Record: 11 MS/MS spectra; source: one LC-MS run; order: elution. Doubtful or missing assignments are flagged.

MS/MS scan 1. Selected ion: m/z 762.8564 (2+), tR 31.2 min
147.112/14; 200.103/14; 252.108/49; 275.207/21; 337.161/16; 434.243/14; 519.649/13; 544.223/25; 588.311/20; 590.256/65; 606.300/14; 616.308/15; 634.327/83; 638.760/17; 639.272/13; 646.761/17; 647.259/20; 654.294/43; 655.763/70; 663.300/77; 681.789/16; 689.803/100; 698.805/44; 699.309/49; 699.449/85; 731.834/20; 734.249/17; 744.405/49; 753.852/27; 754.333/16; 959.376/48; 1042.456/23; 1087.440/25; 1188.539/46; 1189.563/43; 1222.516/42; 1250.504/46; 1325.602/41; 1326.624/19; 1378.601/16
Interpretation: AQHEDQVEQYKK with a sodium ion in place of a proton (+21.982 Da) (unlocalised)
Conf.: fairly confident
Not ruled out: none
What each peak is: 147.112 y1 +K, 275.207 y2 +K, 1188.539 y9, 1325.602 y10 +H, 663.300 y10 2+, 200.103 b2 +AQ, 337.161 b3 +H, 959.376 b8, 1087.440 b9 +Q, 544.223 b9 2+, 1250.504 b10 +Y, 1378.601 b11 +K, 689.803 b11 2+, 654.294 y10-H2O 2+, 753.852 prec-H2O 2+, 754.333 prec-NH3 2+

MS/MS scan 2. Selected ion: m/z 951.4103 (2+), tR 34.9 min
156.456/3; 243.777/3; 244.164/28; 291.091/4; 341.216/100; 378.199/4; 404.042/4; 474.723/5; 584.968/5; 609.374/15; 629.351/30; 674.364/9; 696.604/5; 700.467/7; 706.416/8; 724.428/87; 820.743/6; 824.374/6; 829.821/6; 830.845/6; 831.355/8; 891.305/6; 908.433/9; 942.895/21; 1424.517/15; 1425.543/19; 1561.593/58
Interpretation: GPSPEGSSSSESSPEHPPK + a sodium ion in place of a proton (+21.982 Da) (site open)
Conf.: tentative
Not ruled out: none
What each peak is: 244.164 y2 +PK, 341.216 y3 +P, 830.845 y16 2+, 1424.517 b15, 1561.593 b16 +H, 829.821 b17 2+ +P, 942.895 prec-NH3 2+

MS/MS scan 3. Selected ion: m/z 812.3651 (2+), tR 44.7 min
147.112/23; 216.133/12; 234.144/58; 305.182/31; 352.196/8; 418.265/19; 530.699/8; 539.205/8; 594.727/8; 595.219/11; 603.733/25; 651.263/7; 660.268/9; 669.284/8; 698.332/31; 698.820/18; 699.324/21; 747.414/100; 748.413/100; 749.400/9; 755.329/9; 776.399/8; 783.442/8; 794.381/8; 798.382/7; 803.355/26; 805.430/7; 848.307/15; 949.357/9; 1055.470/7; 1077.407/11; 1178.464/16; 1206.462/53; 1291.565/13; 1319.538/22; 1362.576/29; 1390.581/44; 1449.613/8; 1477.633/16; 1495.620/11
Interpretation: GGGGPGGEQETQELASK with a sodium ion in place of a proton (+21.982 Da); the site is not settled
Conf.: fairly confident
Not ruled out: none
What each peak is: 147.112 y1 +K, 234.144 y2 +S, 305.182 y3 +A, 418.265 y4 +L, 698.332 y13 2+, 755.329 y15 2+ +GG, 848.307 b10, 949.357 b11 +T, 1077.407 b12 +Q, 1206.462 b13 +E, 1319.538 b14 +L, 1390.581 b15 +A, 1477.633 b16 +S, 216.133 y2-H2O, 1178.464 a13, 1449.613 a16, 803.355 prec-H2O 2+

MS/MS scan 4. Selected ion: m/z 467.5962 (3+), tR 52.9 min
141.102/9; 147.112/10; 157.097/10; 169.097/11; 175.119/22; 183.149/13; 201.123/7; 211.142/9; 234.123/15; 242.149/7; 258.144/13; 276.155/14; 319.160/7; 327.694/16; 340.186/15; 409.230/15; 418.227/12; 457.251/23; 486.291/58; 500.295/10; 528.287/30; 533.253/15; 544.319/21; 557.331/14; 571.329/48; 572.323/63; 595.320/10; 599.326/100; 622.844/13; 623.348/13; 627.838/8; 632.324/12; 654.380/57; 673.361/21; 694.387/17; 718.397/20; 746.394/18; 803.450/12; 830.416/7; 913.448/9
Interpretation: [+43.0058]-LTPSRPSPLPHR
Conf.: doubtful
Not ruled out: none
What each peak is: 175.119 y1 +R, 409.230 y3 +PH, 803.450 y7, 572.323 y10 2+ +PSR, 622.844 y11 2+ +T, 157.097 b1 +[+43.0058]-L, 258.144 b2 +T, 623.348 y11 2+ isotope

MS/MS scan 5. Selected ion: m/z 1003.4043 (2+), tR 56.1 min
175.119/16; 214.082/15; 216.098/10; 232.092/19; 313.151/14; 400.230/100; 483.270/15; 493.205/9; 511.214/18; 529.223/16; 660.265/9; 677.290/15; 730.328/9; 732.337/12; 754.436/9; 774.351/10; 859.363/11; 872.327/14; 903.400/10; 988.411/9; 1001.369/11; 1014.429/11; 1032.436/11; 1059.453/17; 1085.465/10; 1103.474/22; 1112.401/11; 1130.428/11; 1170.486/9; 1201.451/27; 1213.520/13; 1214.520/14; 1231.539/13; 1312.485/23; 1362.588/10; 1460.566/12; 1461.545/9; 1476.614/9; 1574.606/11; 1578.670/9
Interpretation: SGSVTNMQAEECSTT[+79.9663]PQR
Conf.: fairly confident
Not ruled out: SGSVTNMQAEECS[+79.9663]TTPQR, doubtful
Same sequence; the site is what is uncertain.
Elemental formula: C74H125N24O35PS2
Bonds covered: 10 of 17
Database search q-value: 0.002
What each peak is (top candidate): 175.119 y1 +R, 400.230 y3 +PQ, 872.327 y7, 1001.369 y8 +E, 1130.428 y9 +E, 1201.451 y10 +A, 1460.566 y12 +MQ, 1574.606 y13 +N, 232.092 b3 +SGS, 677.290 b7, 483.270 y4-H3PO4, 774.351 y7-H3PO4, 903.400 y8-H3PO4, 1032.436 y9-H3PO4, 1112.401 y9-H2O, 1103.474 y10-H3PO4, 1231.539 y11-H3PO4, 1312.485 y11-NH3, 1362.588 y12-H3PO4, 1476.614 y13-H3PO4, 214.082 b3-H2O, 313.151 b4-H2O, 529.223 b6-NH3, 660.265 b7-NH3, 859.363 b9-NH3, 988.411 b10-NH3, 216.098 internal TN

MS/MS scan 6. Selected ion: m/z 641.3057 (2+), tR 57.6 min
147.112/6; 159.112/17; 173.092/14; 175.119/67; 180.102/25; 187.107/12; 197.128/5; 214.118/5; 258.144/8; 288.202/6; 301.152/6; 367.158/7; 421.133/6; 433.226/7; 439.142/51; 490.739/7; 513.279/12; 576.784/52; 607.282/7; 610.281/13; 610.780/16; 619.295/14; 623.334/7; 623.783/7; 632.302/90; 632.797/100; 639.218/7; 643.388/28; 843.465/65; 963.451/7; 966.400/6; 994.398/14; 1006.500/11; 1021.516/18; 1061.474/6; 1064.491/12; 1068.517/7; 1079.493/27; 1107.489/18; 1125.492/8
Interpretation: EATDAELNQLR plus a sodium ion in place of a proton (+21.982 Da), site not determined
Conf.: fairly confident
Not ruled out: none
What each peak is: 175.119 y1 +R, 288.202 y2 +L, 643.388 y5 +LNQ, 843.465 y7 +AE, 490.739 y8 2+ +D[+21.9819], 576.784 y10 2+ +AT, 439.142 b4, 639.218 b6 +AE, 994.398 b9 +LNQ, 1107.489 b10 +L, 513.279 y4-NH3, 963.451 y8-NH3, 1064.491 y9-NH3, 421.133 b4-H2O, 173.092 a2, 1079.493 a10, 632.302 prec-H2O 2+, 632.797 prec-NH3 2+

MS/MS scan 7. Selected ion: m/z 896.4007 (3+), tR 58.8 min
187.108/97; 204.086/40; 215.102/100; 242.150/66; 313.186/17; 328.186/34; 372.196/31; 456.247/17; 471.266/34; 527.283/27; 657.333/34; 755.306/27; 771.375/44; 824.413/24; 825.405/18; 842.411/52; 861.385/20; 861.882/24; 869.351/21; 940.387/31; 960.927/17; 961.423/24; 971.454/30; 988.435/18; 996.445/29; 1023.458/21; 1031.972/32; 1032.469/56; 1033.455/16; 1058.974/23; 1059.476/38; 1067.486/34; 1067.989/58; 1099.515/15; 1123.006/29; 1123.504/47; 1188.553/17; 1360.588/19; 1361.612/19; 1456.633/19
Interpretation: DVLQAAAAQHQDQNQEANGEVQS[+79.9663]R
Conf.: fairly confident
Not ruled out: none
Elemental formula: C104H168N37O45P
Bonds covered: 7 of 23
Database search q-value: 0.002
What each peak is: 755.306 y6, 869.351 y7 +N, 940.387 y8 +A, 215.102 b2 +DV, 328.186 b3 +L, 456.247 b4 +Q, 527.283 b5 +A, 372.196 y3-H3PO4, 471.266 y4-H3PO4, 657.333 y6-H3PO4, 771.375 y7-H3PO4, 842.411 y8-H3PO4, 971.454 y9-H3PO4, 1099.515 y10-H3PO4, 1456.633 y13-H3PO4, 861.385 y15-H3PO4 2+, 960.927 y17-H3PO4 2+, 996.445 y18-H3PO4 2+, 1031.972 y19-H3PO4 2+, 1067.486 y20-H3PO4 2+, 187.108 a2, 242.150 internal LQ, 313.186 internal LQA, 861.882 y15-H3PO4 2+ isotope, 961.423 y17-H3PO4 2+ isotope, 1032.469 y19-H3PO4 2+ isotope, 1067.989 y20-H3PO4 2+ isotope

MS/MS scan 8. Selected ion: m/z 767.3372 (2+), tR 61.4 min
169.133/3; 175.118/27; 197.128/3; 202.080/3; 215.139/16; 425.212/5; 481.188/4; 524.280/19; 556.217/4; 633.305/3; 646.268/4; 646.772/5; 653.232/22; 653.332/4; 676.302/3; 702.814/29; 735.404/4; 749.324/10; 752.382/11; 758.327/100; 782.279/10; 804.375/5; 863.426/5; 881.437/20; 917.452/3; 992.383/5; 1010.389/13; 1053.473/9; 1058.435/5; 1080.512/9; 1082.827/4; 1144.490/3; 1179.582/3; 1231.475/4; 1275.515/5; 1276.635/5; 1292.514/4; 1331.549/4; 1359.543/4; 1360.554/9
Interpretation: none found

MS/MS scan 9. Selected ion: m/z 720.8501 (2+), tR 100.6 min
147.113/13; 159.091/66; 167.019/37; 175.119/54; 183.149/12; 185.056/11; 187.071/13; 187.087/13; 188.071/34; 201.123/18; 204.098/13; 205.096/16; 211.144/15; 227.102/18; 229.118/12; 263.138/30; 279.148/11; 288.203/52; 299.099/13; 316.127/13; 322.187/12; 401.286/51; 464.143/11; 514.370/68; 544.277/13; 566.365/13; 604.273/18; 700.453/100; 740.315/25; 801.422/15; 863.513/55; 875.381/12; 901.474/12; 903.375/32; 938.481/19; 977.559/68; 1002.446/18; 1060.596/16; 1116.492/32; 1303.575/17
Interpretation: N[+0.9840]SNM[+15.9949]NYWLIIR
Conf.: fairly confident
Not ruled out: NSN[+0.9840]M[+15.9949]NYWLIIR, doubtful
Same sequence; the site is what is uncertain.
Elemental formula: C64H97N17O19S
Bonds covered: 7 of 10
What each peak is (top candidate): 175.119 y1 +R, 288.203 y2 +I, 401.286 y3 +I, 514.370 y4 +L, 700.453 y5 +W, 863.513 y6 +Y, 977.559 y7 +N, 464.143 b4, 1060.596 y8-CH4SO, 185.056 b2-H2O, 299.099 b3-H2O, 159.091 imm(W)

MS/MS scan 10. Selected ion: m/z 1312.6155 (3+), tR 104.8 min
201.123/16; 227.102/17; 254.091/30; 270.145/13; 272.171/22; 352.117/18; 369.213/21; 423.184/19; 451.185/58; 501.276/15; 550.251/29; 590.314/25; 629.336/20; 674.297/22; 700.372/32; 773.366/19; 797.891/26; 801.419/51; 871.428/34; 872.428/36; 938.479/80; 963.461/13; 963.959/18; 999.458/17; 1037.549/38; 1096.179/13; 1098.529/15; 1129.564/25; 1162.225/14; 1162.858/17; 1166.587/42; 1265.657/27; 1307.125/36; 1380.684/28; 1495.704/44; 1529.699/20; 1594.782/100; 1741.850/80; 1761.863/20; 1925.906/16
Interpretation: VTC[+47.9847]VVVDVSEEEPDVQFSWFVNNVEVHTAQTQPR
Conf.: tentative
Not ruled out: none
What each peak is: 272.171 y2 +PR, 501.276 y4 +TQ, 629.336 y5 +Q, 700.372 y6 +A, 801.419 y7 +T, 938.479 y8 +H, 1037.549 y9 +V, 1166.587 y10 +E, 1265.657 y11 +V, 201.123 b2 +VT, 352.117 b3 +C[+47.9847], 451.185 b4 +V, 550.251 b5 +V

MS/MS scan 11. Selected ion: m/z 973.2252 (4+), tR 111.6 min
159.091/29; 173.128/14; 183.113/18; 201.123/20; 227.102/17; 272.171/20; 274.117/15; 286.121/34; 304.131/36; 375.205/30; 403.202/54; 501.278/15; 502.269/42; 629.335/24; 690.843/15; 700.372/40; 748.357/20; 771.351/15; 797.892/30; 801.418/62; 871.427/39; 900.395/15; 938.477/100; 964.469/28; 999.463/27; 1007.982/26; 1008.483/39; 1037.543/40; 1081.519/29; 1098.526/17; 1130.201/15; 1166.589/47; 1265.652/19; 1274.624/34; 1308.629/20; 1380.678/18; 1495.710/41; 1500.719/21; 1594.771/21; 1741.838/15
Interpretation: VTCVVVDISKDDPEVQFSWFVDDVEVHTAQTQPR via the M+1 peak
Conf.: fairly confident
Not ruled out: none
Elemental formula: C172H262N44O57S
Bonds covered: 22 of 33
What each peak is: 272.171 y2 +PR, 501.278 y4 +TQ, 629.335 y5 +Q, 700.372 y6 +A, 801.418 y7 +T, 938.477 y8 +H, 1037.543 y9 +V, 1166.589 y10 +E, 1265.652 y11 +V, 1380.678 y12 +D, 690.843 y12 2+, 1495.710 y13 +D, 748.357 y13 2+, 1594.771 y14 +V, 797.892 y14 2+, 1741.838 y15 +F, 871.427 y15 2+, 964.469 y16 2+ +W, 1007.982 y17 2+ +S, 1081.519 y18 2+ +F, 201.123 b2 +VT, 304.131 b3 +C, 403.202 b4 +V, 502.269 b5 +V, 1274.624 b12, 1500.719 b14 +PE, 1130.201 b30 3+, 999.463 y17-NH3 2+, 183.113 b2-H2O, 286.121 b3-H2O, 173.128 a2, 375.205 a4, 227.102 internal PE, 274.117 internal SW, 159.091 imm(W), 1008.483 y17 2+ isotope

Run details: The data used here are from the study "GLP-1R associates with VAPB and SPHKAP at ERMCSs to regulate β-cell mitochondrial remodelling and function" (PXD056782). Organism of origin: Rattus norvegicus. The study asks how the activated GLP-1 receptor in pancreatic beta cells links to mitochondrial remodelling. Anti-FLAG co-immunoprecipitates from rat INS-1 832/3 cells stably expressing SNAP/FLAG-tagged human GLP-1R were analysed by label-free LC-MS/MS to define receptor interactors under vehicle versus brief agonist stimulation. The proteins were cleaved with trypsin. The mass spectrometer used was Q Exactive, with HCD as the fragmentation method.